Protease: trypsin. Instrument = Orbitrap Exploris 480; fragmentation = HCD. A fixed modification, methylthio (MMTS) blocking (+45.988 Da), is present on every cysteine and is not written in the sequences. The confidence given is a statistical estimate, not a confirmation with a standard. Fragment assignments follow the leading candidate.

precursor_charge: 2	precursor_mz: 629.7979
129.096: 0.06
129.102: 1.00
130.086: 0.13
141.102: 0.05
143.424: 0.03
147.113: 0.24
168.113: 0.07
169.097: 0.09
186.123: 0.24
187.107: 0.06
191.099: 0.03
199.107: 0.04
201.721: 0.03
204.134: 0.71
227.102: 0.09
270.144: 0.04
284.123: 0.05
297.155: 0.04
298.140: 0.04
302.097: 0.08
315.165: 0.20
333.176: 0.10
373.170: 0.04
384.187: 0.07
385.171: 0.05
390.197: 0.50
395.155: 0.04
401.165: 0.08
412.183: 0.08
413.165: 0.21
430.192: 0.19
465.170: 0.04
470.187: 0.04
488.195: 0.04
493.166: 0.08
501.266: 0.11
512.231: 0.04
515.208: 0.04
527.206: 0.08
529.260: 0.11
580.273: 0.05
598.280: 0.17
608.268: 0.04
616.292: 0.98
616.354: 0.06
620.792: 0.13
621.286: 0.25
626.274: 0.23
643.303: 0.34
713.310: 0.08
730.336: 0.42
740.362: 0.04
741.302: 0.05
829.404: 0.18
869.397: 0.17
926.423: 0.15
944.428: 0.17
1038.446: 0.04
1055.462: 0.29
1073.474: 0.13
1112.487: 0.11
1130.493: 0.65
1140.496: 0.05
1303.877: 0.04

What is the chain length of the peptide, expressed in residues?
Number of residues: 12.

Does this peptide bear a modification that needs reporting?
Modifications to report: none.

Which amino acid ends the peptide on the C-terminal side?
K (lysine).

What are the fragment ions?
129.102: y1-H2O
130.086: y1-NH3
147.113: y1
168.113: b2-H2O
169.097: b2-NH3
186.123: b2
187.107: y2-NH3
199.107: int. PE-CO
204.134: y2
227.102: int. PE
284.123: int. PEG
297.155: b3-H2O
298.140: b3-NH3
302.097: int. GED
315.165: b3
333.176: y3
373.170: y4-NH3
390.197: y4
401.165: int. GEDV
412.183: b4-H2O
413.165: b4-NH3
430.192: b4
470.187: int. PEGEG
501.266: a5
512.231: b5-NH3
529.260: b5
598.280: y6-H2O
616.292: y6
620.792: prec-H2O^2+
621.286: prec-NH3^2+
626.274: b6-NH3
643.303: b6
713.310: y7-NH3
730.336: y7
740.362: b7
829.404: y8
869.397: b8
926.423: b9
944.428: y9
1055.462: b10
1073.474: y10
1112.487: b11
1130.493: y11

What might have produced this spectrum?
KGEDVNPEGEGK, almost certain

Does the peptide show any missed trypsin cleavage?
1 missed, following K1.

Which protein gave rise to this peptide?
CBM20 domain-containing protein (Mp_7g15630, A0AAF6C015), residues 110 to 121 (not unique: other genes encoding it, 1).

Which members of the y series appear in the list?
y1, y2, y3, y4, y6, y7, y8, y9, y10 and y11.